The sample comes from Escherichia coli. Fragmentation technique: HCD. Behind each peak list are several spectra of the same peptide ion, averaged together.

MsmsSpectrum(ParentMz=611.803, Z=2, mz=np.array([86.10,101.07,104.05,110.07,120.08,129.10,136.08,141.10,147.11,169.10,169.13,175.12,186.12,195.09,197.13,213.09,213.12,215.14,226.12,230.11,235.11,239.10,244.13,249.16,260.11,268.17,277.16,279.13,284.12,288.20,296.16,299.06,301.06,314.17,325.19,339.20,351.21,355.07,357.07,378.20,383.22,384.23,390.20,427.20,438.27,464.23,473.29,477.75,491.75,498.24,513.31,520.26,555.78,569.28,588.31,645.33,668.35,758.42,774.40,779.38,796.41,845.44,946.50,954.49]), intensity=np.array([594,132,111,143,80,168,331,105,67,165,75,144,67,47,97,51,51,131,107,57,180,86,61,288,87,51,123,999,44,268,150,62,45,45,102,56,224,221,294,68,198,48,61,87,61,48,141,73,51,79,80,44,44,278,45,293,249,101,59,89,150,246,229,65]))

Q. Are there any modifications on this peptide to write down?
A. Yes, this peptide carries cyclisation to pyroglutamate on E1.

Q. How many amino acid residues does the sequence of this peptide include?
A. The peptide has 11 residues.

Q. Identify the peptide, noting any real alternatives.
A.
* E(-18.01)LAMQVADHAR	99%

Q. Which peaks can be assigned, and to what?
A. y1 (175.12) | y3 (383.22) | y4 (498.24) | y5 (569.28) | y6 (668.35) | y7 (796.41) | y8++ (464.23) | b3 (296.16) | b4 (427.20) | y7-NH3 (779.38) | y7-NH3++ (390.20) | a2 (197.13) | a3 (268.17) | imm L/I (86.10) | imm Q (101.07) | imm M (104.05) | imm H (110.07) | y3 M+1 (384.23)